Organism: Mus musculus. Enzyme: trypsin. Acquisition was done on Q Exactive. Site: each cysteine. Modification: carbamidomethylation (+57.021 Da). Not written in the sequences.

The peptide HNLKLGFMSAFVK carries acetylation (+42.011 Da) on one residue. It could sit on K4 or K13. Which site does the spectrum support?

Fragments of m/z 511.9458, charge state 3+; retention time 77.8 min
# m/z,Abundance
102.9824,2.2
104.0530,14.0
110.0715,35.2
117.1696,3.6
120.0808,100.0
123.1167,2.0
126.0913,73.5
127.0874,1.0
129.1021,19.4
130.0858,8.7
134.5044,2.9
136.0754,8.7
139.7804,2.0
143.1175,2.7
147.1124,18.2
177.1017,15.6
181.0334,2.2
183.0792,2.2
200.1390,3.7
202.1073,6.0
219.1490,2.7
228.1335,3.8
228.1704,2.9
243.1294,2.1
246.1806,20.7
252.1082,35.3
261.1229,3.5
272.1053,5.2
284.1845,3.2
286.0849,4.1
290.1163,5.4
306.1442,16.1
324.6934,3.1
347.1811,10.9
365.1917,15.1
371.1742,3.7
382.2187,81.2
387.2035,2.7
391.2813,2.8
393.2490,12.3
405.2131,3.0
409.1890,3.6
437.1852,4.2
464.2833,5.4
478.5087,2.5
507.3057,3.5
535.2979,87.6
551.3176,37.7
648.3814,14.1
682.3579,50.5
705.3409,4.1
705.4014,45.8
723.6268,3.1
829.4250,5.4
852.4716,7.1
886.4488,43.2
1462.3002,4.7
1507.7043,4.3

K4 bears the modification, and the peptide is HNLK(+42.01)LGFMSAFVK. Modification at K4 explains b4 at 535.2979, y6 at 682.3579 and b6 at 705.4014; modification at K13 does not.

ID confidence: confident
Matched peaks: y1 +K at 147.1124, y2 +V at 246.1806, y3 +F at 393.2490, y4 +A at 464.2833, y5 +S at 551.3176, y6 +M at 682.3579, y7 +F at 829.4250, y8 +G at 886.4488, b2 +HN at 252.1082, b3 +L at 365.1917, b4 +K(+42.01) at 535.2979, b5 +L at 648.3814, b5++ at 324.6934, b6 +G at 705.4014, b7 +F at 852.4716, y1-H2O at 129.1021, y1-NH3 at 130.0858, y2-H2O at 228.1704, b3-H2O at 347.1811, a4 at 507.3057, int. NL-CO at 200.1390, int. NL at 228.1335, int. MSA-H2O at 272.1053, int. MSA at 290.1163, int. SAF at 306.1442, int. SAFV at 405.2131, int. FMSA at 437.1852, imm(M) at 104.0530, imm(H) at 110.0715, imm(F) at 120.0808, imm(K(ac)-NH3) at 126.0913, imm(K(ac)) at 143.1175